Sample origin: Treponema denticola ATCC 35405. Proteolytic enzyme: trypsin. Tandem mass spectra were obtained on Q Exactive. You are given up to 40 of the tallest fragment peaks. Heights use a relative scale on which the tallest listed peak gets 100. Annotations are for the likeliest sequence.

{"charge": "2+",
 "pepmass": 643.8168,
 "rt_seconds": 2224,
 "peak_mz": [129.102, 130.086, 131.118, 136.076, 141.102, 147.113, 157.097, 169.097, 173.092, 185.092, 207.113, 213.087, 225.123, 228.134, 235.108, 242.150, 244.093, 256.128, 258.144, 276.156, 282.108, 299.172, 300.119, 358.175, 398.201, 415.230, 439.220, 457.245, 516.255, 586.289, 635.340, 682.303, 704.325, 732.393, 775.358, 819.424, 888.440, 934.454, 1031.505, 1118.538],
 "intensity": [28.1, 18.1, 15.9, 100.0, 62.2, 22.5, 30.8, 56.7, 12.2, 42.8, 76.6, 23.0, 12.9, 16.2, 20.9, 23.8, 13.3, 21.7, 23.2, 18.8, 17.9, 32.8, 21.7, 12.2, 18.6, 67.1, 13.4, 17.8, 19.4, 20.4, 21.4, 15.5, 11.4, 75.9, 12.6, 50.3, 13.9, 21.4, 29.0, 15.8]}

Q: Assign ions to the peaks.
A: 147.113: y1, 276.156: y2, 635.340: y5, 732.393: y6, 819.424: y7, 934.454: y8, 1031.505: y9, 516.255: y9^2, 1118.538: y10, 169.097: b2, 256.128: b3, 129.102: y1-H2O, 130.086: y1-NH3, 258.144: y2-H2O, 141.102: a2, 228.134: a3, 157.097: int PS-CO, 185.092: int PS, 213.087: int PD, 282.108: int SPD-H2O, 300.119: int SPD, 358.175: int PPY, 457.245: int PPYV, 586.289: int PPYVE, 136.076: Y immonium

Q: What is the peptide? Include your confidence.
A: {"APSPDSPPYVEK": 0.99}
Another precursor seems to contribute: IQGVLASSDPNGK, charge 2, m/z 643.34; its peaks: 242.150: b2, 299.172: b3, 415.230: y4, 704.325: y7, 775.358: y8, 888.440: y9